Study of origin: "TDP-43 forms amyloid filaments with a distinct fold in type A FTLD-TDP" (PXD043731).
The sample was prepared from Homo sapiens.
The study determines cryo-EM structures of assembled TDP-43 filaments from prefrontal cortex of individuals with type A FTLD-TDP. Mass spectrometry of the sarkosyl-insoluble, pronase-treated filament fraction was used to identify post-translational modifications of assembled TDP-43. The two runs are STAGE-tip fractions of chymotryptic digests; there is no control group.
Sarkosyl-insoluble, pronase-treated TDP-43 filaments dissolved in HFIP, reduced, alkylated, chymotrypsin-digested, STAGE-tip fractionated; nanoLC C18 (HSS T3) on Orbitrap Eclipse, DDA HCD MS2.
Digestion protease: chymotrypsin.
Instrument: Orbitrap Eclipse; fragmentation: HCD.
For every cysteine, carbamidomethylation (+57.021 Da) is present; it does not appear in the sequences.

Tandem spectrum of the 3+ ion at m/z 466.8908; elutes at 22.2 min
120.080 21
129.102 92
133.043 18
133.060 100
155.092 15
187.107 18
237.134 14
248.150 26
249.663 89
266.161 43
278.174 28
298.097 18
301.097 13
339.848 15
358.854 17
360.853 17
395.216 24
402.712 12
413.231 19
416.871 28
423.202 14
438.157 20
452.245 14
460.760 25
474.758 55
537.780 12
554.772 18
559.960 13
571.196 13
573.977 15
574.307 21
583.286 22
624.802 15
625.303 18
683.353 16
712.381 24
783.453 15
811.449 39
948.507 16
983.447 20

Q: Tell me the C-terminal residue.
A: Asparagine, i.e. N.

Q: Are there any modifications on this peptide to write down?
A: Negative.

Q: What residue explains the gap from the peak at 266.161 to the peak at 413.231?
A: That is a gap of 147.070, so it matches phenylalanine (F) (residue mass 147.068).

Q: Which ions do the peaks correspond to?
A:
133.060 y1
266.161 b2
413.231 b3
712.381 b6
811.449 b7
948.507 b8
474.758 b8²⁺
554.772 b9²⁺
583.286 b10²⁺
571.196 y5-NH3
248.150 b2-H2O
395.216 b3-H2O
624.802 b11-H2O²⁺
783.453 a7
237.134 int VH
298.097 int HC
423.202 int GEVH
120.080 imm(F)
133.043 imm(C(cam))
625.303 b11-H2O²⁺ isotope

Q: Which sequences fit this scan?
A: HKFLGEVHCGTN
How sure: almost certain

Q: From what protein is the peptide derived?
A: Protein-arginine deiminase type-2 (PADI2, Q9Y2J8), residues 639 to 650.

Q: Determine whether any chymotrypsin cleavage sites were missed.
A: Yes, 2: after F3 and L4.

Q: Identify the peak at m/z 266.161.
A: The peak at m/z 266.161 is the ion b2, which here means the first 2 residues (HK), charge 1+.

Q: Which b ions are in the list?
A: b2, b3, b6, b7, b8, b9 and b10.